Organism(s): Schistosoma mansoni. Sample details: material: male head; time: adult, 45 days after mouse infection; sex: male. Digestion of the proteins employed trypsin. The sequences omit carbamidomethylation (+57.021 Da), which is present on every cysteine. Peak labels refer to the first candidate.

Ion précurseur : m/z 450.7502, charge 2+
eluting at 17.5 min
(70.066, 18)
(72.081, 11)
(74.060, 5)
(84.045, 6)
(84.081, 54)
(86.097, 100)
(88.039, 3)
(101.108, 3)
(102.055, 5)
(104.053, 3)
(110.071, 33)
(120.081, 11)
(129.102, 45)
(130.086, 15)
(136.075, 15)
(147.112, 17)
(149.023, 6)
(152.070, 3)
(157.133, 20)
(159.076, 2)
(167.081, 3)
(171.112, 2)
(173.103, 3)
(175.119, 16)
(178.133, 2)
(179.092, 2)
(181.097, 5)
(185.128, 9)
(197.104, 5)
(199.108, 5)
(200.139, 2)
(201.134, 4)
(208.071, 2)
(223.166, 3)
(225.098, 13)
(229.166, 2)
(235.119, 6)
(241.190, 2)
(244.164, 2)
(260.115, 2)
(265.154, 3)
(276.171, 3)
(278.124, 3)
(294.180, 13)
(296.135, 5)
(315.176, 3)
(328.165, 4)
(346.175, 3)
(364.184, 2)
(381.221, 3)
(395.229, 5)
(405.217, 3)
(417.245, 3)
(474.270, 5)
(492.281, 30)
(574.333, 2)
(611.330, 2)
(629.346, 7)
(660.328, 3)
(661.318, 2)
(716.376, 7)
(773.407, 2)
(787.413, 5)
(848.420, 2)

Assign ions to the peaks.
86.097 is Imm-L/I, 84.081 is Imm-K-17, 129.102 is y1-18, 110.071 is Imm-H, 492.281 is y4, 157.133 is a2, 70.066 is Imm-P, 147.112 is y1, 130.086 is y1-17, 225.098 is int(SH), 294.180 is y2, 120.081 is Imm-F, 185.128 is b2, 629.346 is y5, 716.376 is y6, 235.119 is int(HP), 395.229 is y3, 181.097 is int(PT-18), 74.060 is Imm-T, 474.270 is y4-18, 197.104 is int(SH-28), 296.135 is int(ASH), 787.413 is y7, 199.108 is int(PT), 328.165 is int(PTF-18), 101.108 is Imm-K, 315.176 is y5^2+, 278.124 is int(ASH-18), 276.171 is y2-18, 346.175 is int(PTF), 171.112 is int(PT-28), 244.164 is a3, 159.076 is int(AS), 611.330 is y5-18

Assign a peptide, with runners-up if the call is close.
{"LASHPTFK": "99%"}

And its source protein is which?
Sorting nexin (A0A5K4E8I5), residues 164 to 171; number of other genes with the same peptide: 1.

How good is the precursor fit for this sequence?
Theory gives m/z 450.7505; the error is then -0.7 ppm.